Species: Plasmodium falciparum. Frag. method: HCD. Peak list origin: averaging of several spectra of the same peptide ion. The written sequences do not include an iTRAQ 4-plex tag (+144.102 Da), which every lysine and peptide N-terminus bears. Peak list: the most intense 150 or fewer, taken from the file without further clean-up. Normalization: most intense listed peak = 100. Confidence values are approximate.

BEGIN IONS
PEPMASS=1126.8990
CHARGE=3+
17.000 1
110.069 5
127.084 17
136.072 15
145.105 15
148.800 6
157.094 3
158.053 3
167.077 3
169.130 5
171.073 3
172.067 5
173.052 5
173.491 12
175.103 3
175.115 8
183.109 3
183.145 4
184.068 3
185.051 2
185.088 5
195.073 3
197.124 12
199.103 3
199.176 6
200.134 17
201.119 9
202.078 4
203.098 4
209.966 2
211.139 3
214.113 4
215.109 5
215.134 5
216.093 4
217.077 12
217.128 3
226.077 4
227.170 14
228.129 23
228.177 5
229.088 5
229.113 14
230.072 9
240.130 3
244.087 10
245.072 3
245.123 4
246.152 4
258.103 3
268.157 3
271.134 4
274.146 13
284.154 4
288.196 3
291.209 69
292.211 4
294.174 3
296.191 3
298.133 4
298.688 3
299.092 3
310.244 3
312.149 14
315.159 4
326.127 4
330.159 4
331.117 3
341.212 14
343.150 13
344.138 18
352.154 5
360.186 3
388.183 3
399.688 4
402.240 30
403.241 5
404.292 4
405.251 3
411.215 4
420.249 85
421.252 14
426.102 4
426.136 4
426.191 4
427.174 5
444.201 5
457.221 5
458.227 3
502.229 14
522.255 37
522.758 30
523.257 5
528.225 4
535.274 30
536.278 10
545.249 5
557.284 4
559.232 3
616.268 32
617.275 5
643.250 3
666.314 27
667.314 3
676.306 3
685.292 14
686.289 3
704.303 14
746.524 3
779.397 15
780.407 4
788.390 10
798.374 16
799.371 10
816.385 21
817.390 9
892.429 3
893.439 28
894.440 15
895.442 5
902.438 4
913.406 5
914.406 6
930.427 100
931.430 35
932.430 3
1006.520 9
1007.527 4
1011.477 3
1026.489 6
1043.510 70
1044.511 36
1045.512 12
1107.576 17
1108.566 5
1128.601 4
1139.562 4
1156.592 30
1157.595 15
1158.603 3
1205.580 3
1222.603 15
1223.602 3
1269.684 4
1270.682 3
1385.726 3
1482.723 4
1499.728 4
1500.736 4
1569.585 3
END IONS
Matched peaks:
mz,ion
291.209,y1 +K
420.249,y2 +E
535.274,y3 +D
666.314,y4 +M
779.397,y5 +L
893.439,y6 +N
1006.520,y7 +L
1107.576,y8 +T
1222.603,y9 +D
274.146,b1 +E
388.183,b3 +GG
502.229,b4 +N
616.268,b5 +N
816.385,b7 +SL
930.427,b8 +N
1043.510,b9 +L
1156.592,b10 +L
1269.684,b11 +L
1499.728,b13 +DD
402.240,y2-H2O
1205.580,y9-NH3
685.292,b6-H2O
798.374,b7-H2O
913.406,b8-NH3
1026.489,b9-NH3
1139.562,b10-NH3
1482.723,b13-NH3
246.152,a1
360.186,a3
788.390,a7
902.438,a8
1128.601,a10
172.067,GN internal
175.103,TT-CO internal
183.109,SL-H2O internal
184.068,NS-H2O internal
185.088,TT-H2O internal
197.124,IT-H2O internal
199.176,LL-CO internal
200.134,LN-CO internal
201.119,SL internal
202.078,NS internal
203.098,TT internal
215.134,IT internal
217.077,TD internal
227.170,LL internal
228.129,LN internal
229.088,NN internal
229.113,LD internal
230.072,DN internal
245.072,DE internal
312.149,DIT-H2O internal
315.159,NSL internal
330.159,DIT internal
331.117,TDN internal
341.212,LNL internal
343.150,DNL internal
344.138,LDD internal
444.201,TDNL internal
457.221,LLDD internal
145.105,whole tag
228.177,LL internal 13C
292.211,y1 13C
403.241,y2-H2O 13C
421.252,y2 13C
458.227,LLDD internal 13C
536.278,y3 13C
617.275,b5 13C
667.314,y4 13C
686.289,b6-H2O 13C
780.407,y5 13C
799.371,b7-H2O 13C
817.390,b7 13C
894.440,y6 13C
895.442,y6 13C2
914.406,b8-NH3 13C
931.430,b8 13C
932.430,b8 13C2
1007.527,y7 13C
1044.511,b9 13C
1045.512,b9 13C2
1108.566,y8 13C
1157.595,b10 13C
1158.603,b10 13C2
1223.602,y9 13C
1270.682,b11 13C
1500.736,b13 13C
Peptide: EGGNNSLNLLLDDITTDNLDTLNLMDEK
Certainty: 99%
Modifications: only the fixed ones; Backbone bonds with an ion: 19 of 27; Residues the ladder does not order: S6-L7, I14-L19